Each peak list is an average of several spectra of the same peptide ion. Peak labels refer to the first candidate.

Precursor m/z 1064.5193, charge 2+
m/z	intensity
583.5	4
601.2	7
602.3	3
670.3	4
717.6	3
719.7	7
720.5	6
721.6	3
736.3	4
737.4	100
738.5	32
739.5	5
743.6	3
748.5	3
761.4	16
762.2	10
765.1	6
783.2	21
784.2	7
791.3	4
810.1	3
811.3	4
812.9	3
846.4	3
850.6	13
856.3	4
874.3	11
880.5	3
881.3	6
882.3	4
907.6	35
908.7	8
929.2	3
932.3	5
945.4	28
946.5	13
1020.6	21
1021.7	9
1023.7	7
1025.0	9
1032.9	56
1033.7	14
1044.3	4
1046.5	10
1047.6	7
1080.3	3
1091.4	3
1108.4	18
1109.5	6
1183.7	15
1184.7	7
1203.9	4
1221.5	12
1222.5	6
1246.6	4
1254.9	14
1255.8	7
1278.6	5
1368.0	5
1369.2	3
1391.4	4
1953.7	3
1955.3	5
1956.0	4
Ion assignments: 737.4 -> y6+ | 850.6 -> y7+ +I | 907.6 -> y8+ +G | 1020.6 -> y9+ +L | 1183.7 -> y10+ +Y | 1254.9 -> y11+ +A | 601.2 -> b5+ | 761.4 -> b6+ +C(cam) | 874.3 -> b7+ +I | 945.4 -> b8+ +A | 1108.4 -> b9+ +Y | 1221.5 -> b10+ +L | 1278.6 -> b11+ +G | 856.3 -> b7-H2O+ | 1091.4 -> b9-NH3+ | 846.4 -> a7+ | 602.3 -> b5+ isotope | 738.5 -> y6+ isotope | 908.7 -> y8+ isotope | 946.5 -> b8+ isotope | 1021.7 -> y9+ isotope | 1109.5 -> b9+ isotope | 1184.7 -> y10+ isotope | 1222.5 -> b10+ isotope | 1255.8 -> y11+ isotope
Suggested sequence: Q(pyro)VM(ox)ENC(cam)IAYLGIPTNLHR
How sure: 0.99
Modifications: cyclisation to pyroglutamate on Q1, oxidation on M3 and carbamidomethylation on C6 | Chemical formula: C92H146N26O28S2 | Monoisotopic mass: 2127.0241 Da | Share of listed intensity explained: 60% | Bonds covered: 8 of 17 | Organism: Schizosaccharomyces pombe

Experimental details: Sample from Schizosaccharomyces pombe. Ion dissociation was performed by CID. Fragment tolerance: 0.5 m/z.